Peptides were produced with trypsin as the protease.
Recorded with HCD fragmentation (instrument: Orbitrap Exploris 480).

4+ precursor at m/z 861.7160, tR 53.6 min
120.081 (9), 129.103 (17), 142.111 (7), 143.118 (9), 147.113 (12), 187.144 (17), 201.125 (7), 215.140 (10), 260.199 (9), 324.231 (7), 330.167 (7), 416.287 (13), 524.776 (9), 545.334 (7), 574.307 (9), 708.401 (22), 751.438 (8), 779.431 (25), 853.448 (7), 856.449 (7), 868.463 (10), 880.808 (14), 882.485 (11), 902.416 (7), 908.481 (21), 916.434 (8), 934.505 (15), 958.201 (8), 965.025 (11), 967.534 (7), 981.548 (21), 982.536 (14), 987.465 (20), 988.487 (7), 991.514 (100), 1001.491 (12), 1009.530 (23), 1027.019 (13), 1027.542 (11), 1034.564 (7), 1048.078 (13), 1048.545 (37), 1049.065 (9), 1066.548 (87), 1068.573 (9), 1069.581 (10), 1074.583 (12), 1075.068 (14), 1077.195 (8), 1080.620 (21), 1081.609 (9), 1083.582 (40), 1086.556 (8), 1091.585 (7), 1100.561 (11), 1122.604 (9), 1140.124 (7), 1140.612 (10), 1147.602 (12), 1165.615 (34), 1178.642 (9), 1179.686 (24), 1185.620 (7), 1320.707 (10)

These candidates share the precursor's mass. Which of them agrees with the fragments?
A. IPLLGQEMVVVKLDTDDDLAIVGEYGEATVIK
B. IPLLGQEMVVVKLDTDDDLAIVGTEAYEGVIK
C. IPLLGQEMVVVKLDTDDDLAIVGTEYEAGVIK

Answer B: IPLLGQEMVVVKLDTDDDLAIVGTEAYEGVIK. Matches among the b and y ions: 14 for A, 19 for B and 17 for C.

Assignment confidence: 99%
Labelled peaks:
147.113	y1
260.199	y2
416.287	y4
545.334	y5
708.401	y6
779.431	y7
908.481	y8
1009.530	y9
1066.548	y10
1165.615	y11
324.231	b3
751.438	b7
882.485	b8
981.548	b9
1080.620	b10
1179.686	b11
991.514	b18 2+
1048.078	b19 2+
1083.582	b20 2+
1140.124	b21 2+
129.103	y1-H2O
1048.545	y10-H2O
524.776	y10-H2O 2+
1147.602	y11-H2O
574.307	y11-H2O 2+
1074.583	b20-H2O 2+
1075.068	b20-NH3 2+
330.167	int LDT